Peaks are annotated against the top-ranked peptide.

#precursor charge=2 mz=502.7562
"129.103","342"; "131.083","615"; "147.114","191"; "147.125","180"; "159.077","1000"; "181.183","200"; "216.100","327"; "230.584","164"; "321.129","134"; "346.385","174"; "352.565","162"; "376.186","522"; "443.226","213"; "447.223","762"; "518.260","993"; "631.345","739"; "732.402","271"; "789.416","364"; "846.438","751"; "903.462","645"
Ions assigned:
| m/z | ion |
|---|---|
| 147.114 | y1 |
| 376.186 | y4 |
| 447.223 | y5 |
| 518.260 | y6 |
| 631.345 | y7 |
| 789.416 | y9 |
| 846.438 | y10 |
| 903.462 | y11 |
| 159.077 | b2 |
| 216.100 | b3 |
| 129.103 | y1-H2O |
| 443.226 | y11-H2O^2 |
| 131.083 | a2 |
Ranked matches:
  TGGGTLAAGGDK	0.99
Chemical formula: C40H69N13O17; Explained intensity: 85%; Cleavages seen: 8 of 11; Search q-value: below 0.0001; Protein match: Fibrosin-1-like protein isoform X1 (LOC113498910, A0A7E5W377); Position in protein: 1094-1105; Neutral mass: 1003.498 Da

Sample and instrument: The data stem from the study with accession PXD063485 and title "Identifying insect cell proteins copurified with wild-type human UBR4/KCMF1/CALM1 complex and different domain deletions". Sample from Trichoplusia ni. Sample conditions: strain: High Five cells; material: purified recombinant human UBR4/KCMF1/CALM1 complex with copurified insect proteins; extract: HisTrap affinity and size-exclusion purification. The digest was prepared with trypsin. Spectra from Orbitrap Exploris 480, fragmentation method HCD.